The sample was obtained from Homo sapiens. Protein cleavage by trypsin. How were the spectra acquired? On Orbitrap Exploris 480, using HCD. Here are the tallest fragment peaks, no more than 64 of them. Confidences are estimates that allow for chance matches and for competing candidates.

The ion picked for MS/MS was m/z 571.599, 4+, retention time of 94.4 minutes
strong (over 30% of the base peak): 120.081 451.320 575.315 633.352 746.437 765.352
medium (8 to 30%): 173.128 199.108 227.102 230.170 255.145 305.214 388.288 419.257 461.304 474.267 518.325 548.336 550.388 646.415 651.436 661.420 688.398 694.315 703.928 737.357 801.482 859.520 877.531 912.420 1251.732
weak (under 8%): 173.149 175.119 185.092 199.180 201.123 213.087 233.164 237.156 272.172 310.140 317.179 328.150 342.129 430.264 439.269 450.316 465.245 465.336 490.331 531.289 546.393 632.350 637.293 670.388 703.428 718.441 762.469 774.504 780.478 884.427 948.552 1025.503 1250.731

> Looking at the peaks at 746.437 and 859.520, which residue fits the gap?
gap=113.083; residue=leucine or isoleucine (L/I); residue mass=113.084

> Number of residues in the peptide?
12 residues in total.

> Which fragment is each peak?
451.320 = y1+ +K(tmtpro), 550.388 = y2+ +V, 651.436 = y3+ +T, 780.478 = y4+ +E, 877.531 = y5+ +P, 439.269 = y5++, 419.257 = b1+ +(tmtpro)-N, 518.325 = b2+ +V, 633.352 = b3+ +D, 746.437 = b4+ +I, 859.520 = b5+ +L, 646.415 = b6++ +K(tmtpro), 703.928 = b7++ +D, 762.469 = y4-H2O+, 430.264 = y5-H2O++, 490.331 = a2+, 718.441 = a4+, 173.128 = internal TV-CO, 185.092 = internal DP-CO, 199.108 = internal PE-CO, 201.123 = internal TV, 213.087 = internal DP, 227.102 = internal PE, 310.140 = internal PET-H2O, 328.150 = internal PET, 342.129 = internal DPE, 546.393 = internal LK(tmtpro), 548.336 = internal K(tmtpro)D, 661.420 = internal LK(tmtpro)D, 774.504 = internal DILK(tmtpro), 305.214 = whole tag

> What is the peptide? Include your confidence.
(tmtpro)-NVDILK(tmtpro)DPETVK(tmtpro) (99%)

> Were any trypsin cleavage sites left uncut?
1, on the C-terminal side of K6.

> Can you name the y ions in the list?
y1, y2, y3, y4 and y5.